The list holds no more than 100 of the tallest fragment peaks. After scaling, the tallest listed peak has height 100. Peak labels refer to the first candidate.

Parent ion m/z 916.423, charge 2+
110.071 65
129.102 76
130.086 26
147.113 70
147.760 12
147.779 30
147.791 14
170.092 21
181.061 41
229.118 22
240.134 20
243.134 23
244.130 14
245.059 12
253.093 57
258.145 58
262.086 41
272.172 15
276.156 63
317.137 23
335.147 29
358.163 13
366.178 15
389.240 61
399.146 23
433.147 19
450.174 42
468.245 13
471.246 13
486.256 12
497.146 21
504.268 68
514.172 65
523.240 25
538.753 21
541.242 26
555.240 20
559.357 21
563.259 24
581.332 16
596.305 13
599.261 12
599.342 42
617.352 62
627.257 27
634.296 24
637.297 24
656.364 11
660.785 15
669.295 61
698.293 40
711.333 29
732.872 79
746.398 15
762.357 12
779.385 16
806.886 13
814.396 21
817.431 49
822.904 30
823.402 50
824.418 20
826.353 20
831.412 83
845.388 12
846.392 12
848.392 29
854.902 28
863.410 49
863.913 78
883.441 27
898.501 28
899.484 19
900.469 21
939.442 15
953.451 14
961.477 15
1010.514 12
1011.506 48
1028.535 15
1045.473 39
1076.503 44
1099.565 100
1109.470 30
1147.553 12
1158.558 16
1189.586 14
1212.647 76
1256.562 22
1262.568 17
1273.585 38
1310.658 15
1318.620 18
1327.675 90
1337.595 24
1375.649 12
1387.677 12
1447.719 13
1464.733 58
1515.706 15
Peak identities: no assignments
What it could be: no confident match
Measured neutral mass: 1830.831 Da

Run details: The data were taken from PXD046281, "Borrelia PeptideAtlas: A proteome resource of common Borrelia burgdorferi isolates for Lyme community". The sample is from Borreliella burgdorferi.